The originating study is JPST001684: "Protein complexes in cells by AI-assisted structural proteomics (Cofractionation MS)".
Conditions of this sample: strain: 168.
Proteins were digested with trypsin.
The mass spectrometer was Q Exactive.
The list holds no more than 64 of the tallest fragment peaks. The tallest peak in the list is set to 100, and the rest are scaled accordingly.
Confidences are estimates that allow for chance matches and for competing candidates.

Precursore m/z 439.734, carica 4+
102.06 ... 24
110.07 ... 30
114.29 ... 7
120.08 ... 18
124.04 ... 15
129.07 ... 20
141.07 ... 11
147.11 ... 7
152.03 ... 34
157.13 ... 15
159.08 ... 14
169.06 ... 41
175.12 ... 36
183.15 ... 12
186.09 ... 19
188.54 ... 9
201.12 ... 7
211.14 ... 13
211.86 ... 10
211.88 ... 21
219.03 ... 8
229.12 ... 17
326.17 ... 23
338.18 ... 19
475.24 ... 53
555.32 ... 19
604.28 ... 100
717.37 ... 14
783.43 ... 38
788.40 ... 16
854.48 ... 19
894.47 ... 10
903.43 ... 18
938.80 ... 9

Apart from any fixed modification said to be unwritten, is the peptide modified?
No, nothing to report.

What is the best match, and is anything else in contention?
{"GQGIREVIDAIEHYR": "almost certain, 99%"}

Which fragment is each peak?
y4 604.28 | y3 475.24 | b2-17 169.06 | y1 175.12 | Imm-H 110.07 | Imm-E 102.06 | b2 186.09 | y2 338.18 | y7 903.43 | int. EV 229.12 | y6 788.40 | y5 717.37 | int. EV-28 201.12

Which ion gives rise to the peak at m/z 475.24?
m/z 475.24 = y3; the last 3 residues (HYR), charge 1+.

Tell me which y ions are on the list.
y1, y2, y3, y4, y5, y6 and y7.

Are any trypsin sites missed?
1 missed: after R5.

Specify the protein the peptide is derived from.
Uncharacterized protein YqeH (yqeH, P54453), residues 143 to 157.